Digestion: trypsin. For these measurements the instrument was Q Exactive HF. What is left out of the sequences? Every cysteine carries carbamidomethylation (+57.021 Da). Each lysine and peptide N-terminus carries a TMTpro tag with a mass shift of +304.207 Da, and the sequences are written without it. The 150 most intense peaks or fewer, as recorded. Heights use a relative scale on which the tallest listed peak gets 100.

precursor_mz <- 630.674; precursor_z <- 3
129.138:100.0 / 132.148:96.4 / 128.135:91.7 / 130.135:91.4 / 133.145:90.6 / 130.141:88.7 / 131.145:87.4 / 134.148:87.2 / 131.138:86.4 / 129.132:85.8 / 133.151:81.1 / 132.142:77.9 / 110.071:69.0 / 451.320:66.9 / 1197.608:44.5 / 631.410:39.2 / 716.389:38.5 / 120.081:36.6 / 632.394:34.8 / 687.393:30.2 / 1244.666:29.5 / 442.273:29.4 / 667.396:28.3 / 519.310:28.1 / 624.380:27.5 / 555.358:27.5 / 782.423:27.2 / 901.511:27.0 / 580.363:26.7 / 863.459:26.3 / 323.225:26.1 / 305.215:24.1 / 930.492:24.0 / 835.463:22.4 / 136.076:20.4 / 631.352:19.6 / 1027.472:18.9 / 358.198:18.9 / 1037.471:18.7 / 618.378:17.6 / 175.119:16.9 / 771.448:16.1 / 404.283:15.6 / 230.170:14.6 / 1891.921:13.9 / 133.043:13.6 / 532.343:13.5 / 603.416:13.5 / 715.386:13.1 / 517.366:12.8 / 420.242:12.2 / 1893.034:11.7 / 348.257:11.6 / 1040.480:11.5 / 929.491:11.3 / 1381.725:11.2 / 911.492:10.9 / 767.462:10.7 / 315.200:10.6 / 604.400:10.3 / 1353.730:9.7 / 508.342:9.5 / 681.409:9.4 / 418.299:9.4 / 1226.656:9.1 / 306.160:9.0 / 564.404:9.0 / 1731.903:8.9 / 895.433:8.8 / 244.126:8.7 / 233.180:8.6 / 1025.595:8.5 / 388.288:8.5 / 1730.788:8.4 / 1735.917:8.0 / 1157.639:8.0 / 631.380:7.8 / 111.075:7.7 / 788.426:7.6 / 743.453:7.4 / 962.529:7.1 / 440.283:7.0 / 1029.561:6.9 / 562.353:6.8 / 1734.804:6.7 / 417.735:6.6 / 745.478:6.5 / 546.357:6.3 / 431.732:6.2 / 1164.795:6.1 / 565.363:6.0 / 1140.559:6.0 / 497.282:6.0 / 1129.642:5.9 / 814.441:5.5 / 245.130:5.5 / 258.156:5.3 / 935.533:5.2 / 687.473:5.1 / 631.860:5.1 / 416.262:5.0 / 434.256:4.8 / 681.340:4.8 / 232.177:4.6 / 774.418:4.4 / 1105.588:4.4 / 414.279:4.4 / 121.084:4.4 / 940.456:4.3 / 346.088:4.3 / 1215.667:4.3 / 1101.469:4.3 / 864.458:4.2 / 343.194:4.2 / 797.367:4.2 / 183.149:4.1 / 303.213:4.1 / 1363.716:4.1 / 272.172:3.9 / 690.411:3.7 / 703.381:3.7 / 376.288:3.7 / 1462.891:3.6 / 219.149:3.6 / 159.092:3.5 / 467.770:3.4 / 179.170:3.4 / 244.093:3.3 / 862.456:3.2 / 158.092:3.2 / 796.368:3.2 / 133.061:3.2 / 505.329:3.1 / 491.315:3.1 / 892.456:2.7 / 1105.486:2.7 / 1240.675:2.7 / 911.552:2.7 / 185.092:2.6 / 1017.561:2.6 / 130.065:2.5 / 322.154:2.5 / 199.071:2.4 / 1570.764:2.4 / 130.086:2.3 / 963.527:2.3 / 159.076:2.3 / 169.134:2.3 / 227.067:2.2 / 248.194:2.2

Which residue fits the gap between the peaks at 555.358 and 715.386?
The residue mass of cysteine (C) with carbamidomethylation is 160.031, which matches the gap of 160.028.

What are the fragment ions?
110.071  imm(H)
111.075  imm(H) iso1
120.081  imm(F)
121.084  imm(F) iso1
128.135  reporter ion
129.132  reporter ion
129.138  reporter ion
130.135  reporter ion
130.141  reporter ion
131.138  reporter ion
131.145  reporter ion
132.142  reporter ion
132.148  reporter ion
133.043  imm(C(cam))
133.145  reporter ion
133.151  reporter ion
134.148  reporter ion
305.215  whole tag
358.198  b3++
414.279  a1
431.732  b4++
442.273  b1
451.320  y1
555.358  b2
562.353  y2-H2O
580.363  y2
667.396  y3
687.393  a3
715.386  b3
782.423  y4
862.456  b4
929.491  y5

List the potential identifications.
HLCFVFDSEK
Estimated confidence: 0.99
Lower-ranked matches: none close

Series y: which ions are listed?
y1, y2, y3, y4 and y5.

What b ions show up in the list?
b1, b2, b3 and b4.